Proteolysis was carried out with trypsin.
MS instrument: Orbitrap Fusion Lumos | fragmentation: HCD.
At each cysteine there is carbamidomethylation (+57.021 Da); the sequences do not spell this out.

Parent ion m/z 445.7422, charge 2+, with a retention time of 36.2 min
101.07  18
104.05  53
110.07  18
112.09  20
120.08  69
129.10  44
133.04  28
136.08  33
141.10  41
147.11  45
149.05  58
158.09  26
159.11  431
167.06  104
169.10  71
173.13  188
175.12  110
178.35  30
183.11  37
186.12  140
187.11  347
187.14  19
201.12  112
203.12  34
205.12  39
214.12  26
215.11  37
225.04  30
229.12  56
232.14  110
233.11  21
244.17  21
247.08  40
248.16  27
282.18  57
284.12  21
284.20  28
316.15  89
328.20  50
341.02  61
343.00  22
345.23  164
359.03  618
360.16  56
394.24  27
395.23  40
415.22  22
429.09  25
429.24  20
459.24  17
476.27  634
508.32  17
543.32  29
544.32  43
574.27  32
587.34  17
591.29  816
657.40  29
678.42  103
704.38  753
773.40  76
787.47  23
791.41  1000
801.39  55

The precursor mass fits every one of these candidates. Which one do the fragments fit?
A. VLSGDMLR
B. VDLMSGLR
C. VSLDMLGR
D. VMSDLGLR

Pick C, VSLDMLGR. Ion matches (b and y): 3 for A, 3 for B, 9 for C and 3 for D.

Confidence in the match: very strong
Fragment ions: y1 = 175.12, y2 = 232.14, y3 = 345.23, y4 = 476.27, y5 = 591.29, y6 = 704.38, y7 = 791.41, b2 = 187.11, b4 = 415.22, y1-NH3 = 158.09, y2-NH3 = 215.11, y3-NH3 = 328.20, y4-NH3 = 459.24, y5-NH3 = 574.27, y7-H2O = 773.40, b2-H2O = 169.10, b3-H2O = 282.18, a2 = 159.11, SL-CO internal = 173.13, SL-H2O internal = 183.11, SL internal = 201.12, LD internal = 229.12, DM internal = 247.08, SLD internal = 316.15, LDM internal = 360.16, immonium M = 104.05, immonium R-NH3 = 112.09